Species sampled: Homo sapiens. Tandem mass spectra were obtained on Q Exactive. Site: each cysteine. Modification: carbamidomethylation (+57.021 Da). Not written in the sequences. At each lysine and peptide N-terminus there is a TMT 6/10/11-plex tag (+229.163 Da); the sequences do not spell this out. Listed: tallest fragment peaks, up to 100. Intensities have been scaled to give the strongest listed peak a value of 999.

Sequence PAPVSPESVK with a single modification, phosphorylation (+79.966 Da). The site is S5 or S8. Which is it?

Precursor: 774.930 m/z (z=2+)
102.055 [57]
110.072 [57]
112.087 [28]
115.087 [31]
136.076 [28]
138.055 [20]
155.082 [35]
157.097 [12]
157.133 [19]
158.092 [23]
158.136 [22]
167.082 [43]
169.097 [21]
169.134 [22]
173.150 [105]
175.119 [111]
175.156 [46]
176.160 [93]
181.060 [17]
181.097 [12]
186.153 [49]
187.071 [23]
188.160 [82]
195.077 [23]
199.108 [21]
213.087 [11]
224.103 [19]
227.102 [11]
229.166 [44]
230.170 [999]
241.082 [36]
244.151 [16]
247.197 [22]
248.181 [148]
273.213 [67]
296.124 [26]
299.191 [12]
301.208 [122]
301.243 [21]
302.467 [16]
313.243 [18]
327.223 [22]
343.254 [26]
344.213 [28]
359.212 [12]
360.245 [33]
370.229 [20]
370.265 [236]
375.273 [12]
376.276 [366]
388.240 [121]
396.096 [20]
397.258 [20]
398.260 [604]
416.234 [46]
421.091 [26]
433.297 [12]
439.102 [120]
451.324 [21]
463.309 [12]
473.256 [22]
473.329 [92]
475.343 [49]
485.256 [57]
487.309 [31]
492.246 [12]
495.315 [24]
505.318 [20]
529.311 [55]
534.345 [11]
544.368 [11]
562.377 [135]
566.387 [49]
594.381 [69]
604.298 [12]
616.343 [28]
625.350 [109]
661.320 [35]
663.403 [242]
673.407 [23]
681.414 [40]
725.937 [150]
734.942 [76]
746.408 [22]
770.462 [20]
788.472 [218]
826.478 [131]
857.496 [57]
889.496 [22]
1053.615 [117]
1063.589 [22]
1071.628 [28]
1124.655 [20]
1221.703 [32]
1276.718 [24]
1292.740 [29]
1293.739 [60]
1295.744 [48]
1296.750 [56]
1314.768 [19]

S5 is the modified position, so the peptide reads PAPVS(ph)PESVK. What is seen for y3 at 562.377 and y5 at 788.472 fits S5 and does not fit S8.

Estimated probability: 0.90
Labelled peaks: 376.276 (y1) | 475.343 (y2) | 562.377 (y3) | 788.472 (y5) | 327.223 (b1) | 398.260 (b2) | 495.315 (b3) | 594.381 (b4) | 544.368 (y3-H2O) | 673.407 (y4-H2O) | 770.462 (y5-H2O) | 857.496 (y6-H3PO4) | 1053.615 (y8-H3PO4) | 1124.655 (y9-H3PO4) | 663.403 (b5-H3PO4) | 889.496 (b7-H3PO4) | 370.265 (a2) | 566.387 (a4) | 725.937 (precursor-H3PO4++) | 102.055 (immonium E) | 230.170 (cleaved tag)